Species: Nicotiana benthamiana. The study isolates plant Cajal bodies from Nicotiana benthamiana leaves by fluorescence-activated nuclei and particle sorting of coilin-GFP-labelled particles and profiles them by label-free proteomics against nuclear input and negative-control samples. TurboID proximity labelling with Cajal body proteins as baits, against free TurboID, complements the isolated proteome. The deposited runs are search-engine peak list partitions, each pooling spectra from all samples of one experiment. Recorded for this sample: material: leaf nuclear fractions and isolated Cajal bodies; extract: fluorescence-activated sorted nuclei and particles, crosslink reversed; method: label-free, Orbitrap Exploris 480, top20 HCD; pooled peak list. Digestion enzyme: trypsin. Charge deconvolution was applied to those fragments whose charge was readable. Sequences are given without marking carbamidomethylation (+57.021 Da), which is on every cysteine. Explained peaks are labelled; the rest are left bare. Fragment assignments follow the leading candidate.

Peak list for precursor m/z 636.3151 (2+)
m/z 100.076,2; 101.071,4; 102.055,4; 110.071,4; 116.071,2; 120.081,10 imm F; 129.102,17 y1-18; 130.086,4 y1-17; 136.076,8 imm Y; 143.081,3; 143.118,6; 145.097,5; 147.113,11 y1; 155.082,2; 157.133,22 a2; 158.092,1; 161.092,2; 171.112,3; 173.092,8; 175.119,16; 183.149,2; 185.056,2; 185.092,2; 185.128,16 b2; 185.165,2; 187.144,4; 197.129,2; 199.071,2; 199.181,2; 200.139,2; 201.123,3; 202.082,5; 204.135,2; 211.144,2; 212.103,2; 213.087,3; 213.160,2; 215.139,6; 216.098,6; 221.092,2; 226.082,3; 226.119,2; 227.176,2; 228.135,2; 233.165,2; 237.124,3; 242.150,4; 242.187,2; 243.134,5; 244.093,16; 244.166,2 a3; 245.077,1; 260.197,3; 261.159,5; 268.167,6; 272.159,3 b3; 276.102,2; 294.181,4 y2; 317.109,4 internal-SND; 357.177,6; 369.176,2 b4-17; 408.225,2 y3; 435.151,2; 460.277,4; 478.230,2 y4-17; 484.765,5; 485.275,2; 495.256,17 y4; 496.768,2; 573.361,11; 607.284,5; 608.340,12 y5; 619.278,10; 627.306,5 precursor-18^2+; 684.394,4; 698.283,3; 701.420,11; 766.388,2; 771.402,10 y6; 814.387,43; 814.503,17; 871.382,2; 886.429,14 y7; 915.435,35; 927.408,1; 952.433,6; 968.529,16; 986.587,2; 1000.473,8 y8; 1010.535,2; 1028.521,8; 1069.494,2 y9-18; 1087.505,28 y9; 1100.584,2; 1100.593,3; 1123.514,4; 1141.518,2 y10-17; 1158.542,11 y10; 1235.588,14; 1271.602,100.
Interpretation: LASNDYISNFK
Certainty: 99%
Modified residues: none | Precursor error: -2.9 ppm | Backbone bonds with an ion: 10 of 10 | Measured neutral mass: 1270.616 Da | Order taken from the database: none